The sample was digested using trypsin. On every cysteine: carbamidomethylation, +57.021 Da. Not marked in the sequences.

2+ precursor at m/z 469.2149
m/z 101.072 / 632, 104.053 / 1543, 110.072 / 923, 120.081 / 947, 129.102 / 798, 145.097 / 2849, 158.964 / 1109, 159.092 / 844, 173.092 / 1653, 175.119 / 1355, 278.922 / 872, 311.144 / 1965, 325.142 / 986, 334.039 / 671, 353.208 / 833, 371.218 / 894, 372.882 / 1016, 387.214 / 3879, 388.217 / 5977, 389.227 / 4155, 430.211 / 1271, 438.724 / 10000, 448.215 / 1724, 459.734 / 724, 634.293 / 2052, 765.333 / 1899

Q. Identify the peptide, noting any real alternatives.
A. TAMWSGER
Certainty: almost certain, 98%
Not ruled out: -

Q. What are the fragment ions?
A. 104.05 is M immonium, 145.10 is a2, 159.09 is W immonium, 173.09 is b2, 175.12 is y1, 448.22 is y4, 634.29 is y5, 765.33 is y6

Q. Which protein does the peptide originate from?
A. Lipase (Lipj, M0R7L1), residues 335 to 342.

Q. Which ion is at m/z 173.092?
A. That peak, m/z 173.092, is b2: the first 2 residues (TA), charge 1+.

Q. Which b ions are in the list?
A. b2.